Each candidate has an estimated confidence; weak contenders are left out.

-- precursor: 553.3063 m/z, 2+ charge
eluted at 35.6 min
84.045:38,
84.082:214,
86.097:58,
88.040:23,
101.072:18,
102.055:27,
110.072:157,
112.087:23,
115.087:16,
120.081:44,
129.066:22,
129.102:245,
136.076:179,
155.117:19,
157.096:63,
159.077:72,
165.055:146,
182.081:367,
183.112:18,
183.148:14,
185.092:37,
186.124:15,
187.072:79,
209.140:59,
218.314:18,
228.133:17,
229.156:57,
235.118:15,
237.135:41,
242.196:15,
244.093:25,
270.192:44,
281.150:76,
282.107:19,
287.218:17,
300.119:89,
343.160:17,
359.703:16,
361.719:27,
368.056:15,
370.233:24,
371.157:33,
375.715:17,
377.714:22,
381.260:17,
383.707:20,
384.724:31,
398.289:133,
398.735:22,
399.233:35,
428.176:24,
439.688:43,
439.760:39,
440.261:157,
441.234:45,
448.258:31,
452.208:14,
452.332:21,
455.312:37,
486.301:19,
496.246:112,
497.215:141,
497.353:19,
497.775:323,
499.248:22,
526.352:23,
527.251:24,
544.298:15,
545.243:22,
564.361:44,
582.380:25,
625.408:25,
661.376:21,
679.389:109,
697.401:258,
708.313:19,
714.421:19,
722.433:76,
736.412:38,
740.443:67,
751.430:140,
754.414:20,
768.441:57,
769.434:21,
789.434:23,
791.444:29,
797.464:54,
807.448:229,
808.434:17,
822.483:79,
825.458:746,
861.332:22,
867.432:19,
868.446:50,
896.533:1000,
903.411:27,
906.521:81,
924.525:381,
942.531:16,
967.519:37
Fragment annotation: {"182.081": "y1 +Y", "281.150": "y2 +V", "708.313": "y7", "270.192": "b2 +RL", "398.289": "b3 +K", "697.401": "b6 +PSD", "768.441": "b7 +A", "384.724": "b7++", "825.458": "b8 +G", "924.525": "b9 +V", "381.260": "b3-NH3", "564.361": "b5-H2O", "679.389": "b6-H2O", "375.715": "b7-H2O++", "807.448": "b8-H2O", "808.434": "b8-NH3", "906.521": "b9-H2O", "242.196": "a2", "740.443": "a7", "797.464": "a8", "896.533": "a9", "544.298": "precursor-H2O++", "228.133": "int(AGV)", "244.093": "int(DAG)", "282.107": "int(PSD-H2O)", "300.119": "int(PSD)", "343.160": "int(DAGV)", "371.157": "int(PSDA)", "428.176": "int(PSDAG)", "84.082": "immonium K-NH3", "86.097": "immonium L/I", "88.040": "immonium D", "112.087": "immonium R-NH3", "136.076": "immonium Y"}
Call: RLKPSDAGVY (0.99)
Mods: none
Elemental formula: C49H80N14O15
Calculated mass: 1104.5928 Da
Precursor mass error: +4.8 ppm
Share of listed intensity explained: 58%
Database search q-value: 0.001
Taxon: Homo sapiens

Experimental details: The sample was taken from Homo sapiens. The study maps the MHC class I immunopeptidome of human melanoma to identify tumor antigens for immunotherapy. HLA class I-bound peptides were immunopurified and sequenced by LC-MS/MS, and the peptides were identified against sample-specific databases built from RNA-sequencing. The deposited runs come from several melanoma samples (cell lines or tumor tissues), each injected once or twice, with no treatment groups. Recorded for this sample: extract: MHC class I immunoprecipitated peptides. Note that the peptides were measured with no protease digestion. Instrument used: orbitrap.